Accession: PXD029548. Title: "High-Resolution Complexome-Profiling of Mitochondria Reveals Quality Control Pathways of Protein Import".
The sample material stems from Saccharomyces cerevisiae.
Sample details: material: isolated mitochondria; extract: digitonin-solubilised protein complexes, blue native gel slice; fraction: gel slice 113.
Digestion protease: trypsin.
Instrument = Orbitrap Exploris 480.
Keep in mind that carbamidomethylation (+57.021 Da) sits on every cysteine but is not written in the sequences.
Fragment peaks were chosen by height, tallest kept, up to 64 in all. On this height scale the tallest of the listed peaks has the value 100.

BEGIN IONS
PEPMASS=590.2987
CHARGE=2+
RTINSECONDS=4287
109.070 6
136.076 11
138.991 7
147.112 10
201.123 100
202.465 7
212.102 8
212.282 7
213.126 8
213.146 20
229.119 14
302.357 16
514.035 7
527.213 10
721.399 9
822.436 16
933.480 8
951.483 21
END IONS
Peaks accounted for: 147.112 y1 | 721.399 y6 | 822.436 y7 | 951.483 y8 | 229.119 b2 | 933.480 y8-H2O | 201.123 a2
Proposed peptide: DIETANEFIK
P(correct): 0.90
Modifications: none
Formula: C52H82N12O19
Calculated mass: 1178.5819 Da
Precursor error: +0.8 ppm
Explained intensity: 62%
Bonds covered: 4 of 9
Source protein: Protein MSS2, mitochondrial (MSS2, P40990)
Protein positions: 138-147